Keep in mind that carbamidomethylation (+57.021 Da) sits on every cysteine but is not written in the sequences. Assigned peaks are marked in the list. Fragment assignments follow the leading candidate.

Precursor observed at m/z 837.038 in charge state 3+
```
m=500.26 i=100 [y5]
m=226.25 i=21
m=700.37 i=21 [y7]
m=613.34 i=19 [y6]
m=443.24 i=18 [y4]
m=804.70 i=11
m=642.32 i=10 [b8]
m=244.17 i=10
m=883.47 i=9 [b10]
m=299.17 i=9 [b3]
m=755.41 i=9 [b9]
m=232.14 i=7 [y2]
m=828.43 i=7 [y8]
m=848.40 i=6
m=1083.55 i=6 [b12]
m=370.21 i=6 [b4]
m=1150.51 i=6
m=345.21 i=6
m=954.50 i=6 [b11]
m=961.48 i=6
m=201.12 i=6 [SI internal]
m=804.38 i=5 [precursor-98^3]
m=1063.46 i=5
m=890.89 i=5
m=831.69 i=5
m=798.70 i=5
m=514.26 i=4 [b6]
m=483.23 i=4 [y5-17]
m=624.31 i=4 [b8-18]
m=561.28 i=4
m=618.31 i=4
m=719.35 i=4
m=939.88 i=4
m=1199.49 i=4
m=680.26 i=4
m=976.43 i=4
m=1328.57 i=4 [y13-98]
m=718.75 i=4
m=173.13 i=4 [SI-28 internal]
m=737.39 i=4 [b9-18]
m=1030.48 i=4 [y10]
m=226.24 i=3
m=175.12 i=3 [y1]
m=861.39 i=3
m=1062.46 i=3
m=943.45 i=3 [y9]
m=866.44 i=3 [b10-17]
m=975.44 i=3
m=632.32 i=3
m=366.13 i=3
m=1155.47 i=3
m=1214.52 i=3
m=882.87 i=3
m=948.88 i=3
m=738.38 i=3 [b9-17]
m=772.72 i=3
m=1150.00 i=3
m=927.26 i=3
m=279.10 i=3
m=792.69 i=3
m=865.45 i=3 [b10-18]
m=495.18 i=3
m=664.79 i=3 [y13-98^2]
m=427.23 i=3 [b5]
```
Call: IGQAGSGALQAENDS[Phospho]SDQSIGPNGR (confidence 0.80); else IGQAGSGALQAENDSS[Phospho]DQSIGPNGR (confidence 0.15)
Protein's organism: Arabidopsis thaliana | Observed mass: 2508.092 Da

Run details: Origin (species): Arabidopsis thaliana. Protease: trypsin. The fragmentation method was HCD, and the measurements were made on Q Exactive.